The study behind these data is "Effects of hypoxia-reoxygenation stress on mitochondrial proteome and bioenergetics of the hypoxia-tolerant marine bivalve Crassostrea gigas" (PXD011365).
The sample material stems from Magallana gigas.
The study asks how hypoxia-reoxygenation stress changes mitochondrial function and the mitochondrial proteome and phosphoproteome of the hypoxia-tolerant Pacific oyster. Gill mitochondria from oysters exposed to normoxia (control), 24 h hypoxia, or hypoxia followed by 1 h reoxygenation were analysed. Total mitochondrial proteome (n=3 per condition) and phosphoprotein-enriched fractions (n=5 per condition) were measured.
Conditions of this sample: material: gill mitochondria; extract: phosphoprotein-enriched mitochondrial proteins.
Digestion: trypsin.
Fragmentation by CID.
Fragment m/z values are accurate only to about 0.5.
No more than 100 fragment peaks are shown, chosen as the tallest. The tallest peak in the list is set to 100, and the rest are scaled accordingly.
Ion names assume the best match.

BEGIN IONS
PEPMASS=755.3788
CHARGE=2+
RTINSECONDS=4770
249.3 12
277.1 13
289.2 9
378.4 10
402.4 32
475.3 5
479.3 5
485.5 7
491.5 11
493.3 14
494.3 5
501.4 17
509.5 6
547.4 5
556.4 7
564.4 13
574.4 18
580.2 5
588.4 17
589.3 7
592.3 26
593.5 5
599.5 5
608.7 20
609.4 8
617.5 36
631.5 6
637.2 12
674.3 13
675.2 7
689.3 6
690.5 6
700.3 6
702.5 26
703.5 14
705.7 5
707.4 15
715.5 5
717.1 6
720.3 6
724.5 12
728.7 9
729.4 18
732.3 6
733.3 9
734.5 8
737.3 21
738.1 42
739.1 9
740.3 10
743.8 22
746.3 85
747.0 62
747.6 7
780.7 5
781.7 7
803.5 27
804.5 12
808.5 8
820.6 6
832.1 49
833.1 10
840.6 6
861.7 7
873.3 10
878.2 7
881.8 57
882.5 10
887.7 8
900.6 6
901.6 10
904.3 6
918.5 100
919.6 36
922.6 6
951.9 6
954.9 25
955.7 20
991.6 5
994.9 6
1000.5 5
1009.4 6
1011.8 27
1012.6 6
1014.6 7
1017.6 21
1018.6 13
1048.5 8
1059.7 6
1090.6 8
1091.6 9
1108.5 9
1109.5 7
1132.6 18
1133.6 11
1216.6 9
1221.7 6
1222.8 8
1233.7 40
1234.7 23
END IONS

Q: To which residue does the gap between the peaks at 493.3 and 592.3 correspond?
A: Measured gap 99.0 versus residue mass 99.1: a match to valine (V).

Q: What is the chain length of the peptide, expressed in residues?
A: The peptide has 13 residues.

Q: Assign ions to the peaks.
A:
* 249.3 = a2+
* 277.1 = b2+
* 289.2 = y2+
* 378.4 = b3+
* 402.4 = y3+
* 475.3 = b4-H2O+
* 493.3 = b4+
* 494.3 = b4+ 13C
* 501.4 = y4+
* 509.5 = y9++
* 564.4 = a5+
* 574.4 = b5-H2O+
* 588.4 = y5+
* 589.3 = y5+ 13C
* 592.3 = b5+
* 593.5 = b5+ 13C
* 617.5 = y11++
* 689.3 = b6-H2O+
* 702.5 = y6+
* 703.5 = y6+ 13C
* 707.4 = b6+
* 746.3 = p-H2O++
* 803.5 = y7+
* 804.5 = y7+ 13C
* 808.5 = b7+
* 900.6 = y8-H2O+
* 918.5 = y8+
* 919.6 = y8+ 13C
* 922.6 = b8+
* 991.6 = b9-H2O+
* 1000.5 = y9-NH3+
* 1009.4 = b9+
* 1017.6 = y9+
* 1018.6 = y9+ 13C
* 1090.6 = b10-H2O+
* 1091.6 = b10-NH3+
* 1108.5 = b10+
* 1109.5 = b10+ 13C
* 1132.6 = y10+
* 1133.6 = y10+ 13C
* 1216.6 = y11-NH3+
* 1221.7 = b11+
* 1233.7 = y11+
* 1234.7 = y11+ 13C

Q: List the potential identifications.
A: YLTDVDTNSVINR, 0.99

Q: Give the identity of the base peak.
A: Identity of m/z 918.5: y8+ - the last 8 residues (DTNSVINR), charge 1+.